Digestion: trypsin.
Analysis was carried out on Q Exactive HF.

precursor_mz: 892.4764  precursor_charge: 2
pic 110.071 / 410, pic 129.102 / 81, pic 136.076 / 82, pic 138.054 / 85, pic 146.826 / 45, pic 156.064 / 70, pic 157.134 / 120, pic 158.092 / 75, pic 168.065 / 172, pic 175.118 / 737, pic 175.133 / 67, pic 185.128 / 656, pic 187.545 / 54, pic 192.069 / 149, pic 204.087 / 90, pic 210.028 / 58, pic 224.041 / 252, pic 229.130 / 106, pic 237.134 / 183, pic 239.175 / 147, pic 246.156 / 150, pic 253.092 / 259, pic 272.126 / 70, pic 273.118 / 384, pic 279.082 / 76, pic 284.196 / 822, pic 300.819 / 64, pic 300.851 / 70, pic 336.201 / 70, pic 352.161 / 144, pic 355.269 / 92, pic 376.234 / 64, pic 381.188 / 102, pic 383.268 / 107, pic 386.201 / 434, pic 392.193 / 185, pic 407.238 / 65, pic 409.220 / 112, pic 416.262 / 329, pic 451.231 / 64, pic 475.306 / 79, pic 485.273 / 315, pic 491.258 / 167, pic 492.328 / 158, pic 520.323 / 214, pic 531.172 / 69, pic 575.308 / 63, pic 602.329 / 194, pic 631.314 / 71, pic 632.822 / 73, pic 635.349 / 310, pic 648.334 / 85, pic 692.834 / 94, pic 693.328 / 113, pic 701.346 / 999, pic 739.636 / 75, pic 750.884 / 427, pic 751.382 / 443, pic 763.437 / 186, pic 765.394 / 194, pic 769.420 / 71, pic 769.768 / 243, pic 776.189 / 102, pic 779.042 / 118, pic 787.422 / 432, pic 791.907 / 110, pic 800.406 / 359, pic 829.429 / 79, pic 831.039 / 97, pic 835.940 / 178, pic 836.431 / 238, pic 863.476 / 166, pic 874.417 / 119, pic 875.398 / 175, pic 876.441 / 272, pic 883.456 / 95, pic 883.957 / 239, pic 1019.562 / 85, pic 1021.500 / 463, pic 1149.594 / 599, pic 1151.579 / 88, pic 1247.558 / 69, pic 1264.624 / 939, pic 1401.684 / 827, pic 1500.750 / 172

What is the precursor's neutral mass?
Evaluating 2 × (m/z − 1.00728) gives 1782.938 Da.

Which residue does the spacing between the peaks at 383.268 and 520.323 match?
The difference is 137.055, which corresponds to histidine (H), residue mass 137.059.

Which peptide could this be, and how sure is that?
IAVVHDKQQYGEGLAR [99%]

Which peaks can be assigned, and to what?
110.071 immonium H
136.076 immonium Y
157.134 a2
158.092 y1-NH3
175.118 y1
185.128 b2
229.130 y2-NH3
237.134 VH internal
246.156 y2
253.092 HD internal
284.196 b3
336.201 VVH internal
352.161 VHD internal
355.269 a4
381.188 HDK internal
383.268 b4
407.238 AVVH internal
416.262 y4
451.231 VVHD internal
492.328 a5
520.323 b5
575.308 y10^2
602.329 y6
632.822 y11^2
635.349 b6
692.834 y12-NH3^2
701.346 y12^2
750.884 y13^2
751.382 y13^2 M+1
763.437 b7
765.394 y7
791.907 y14-NH3^2
800.406 y14^2
835.940 y15^2
883.456 parent-H2O^2
883.957 parent-NH3^2
1019.562 b9
1021.500 y9
1149.594 y10
1264.624 y11
1401.684 y12
1500.750 y13

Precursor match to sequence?
The mass error is +0.3 ppm, as the calculated m/z is 892.4761.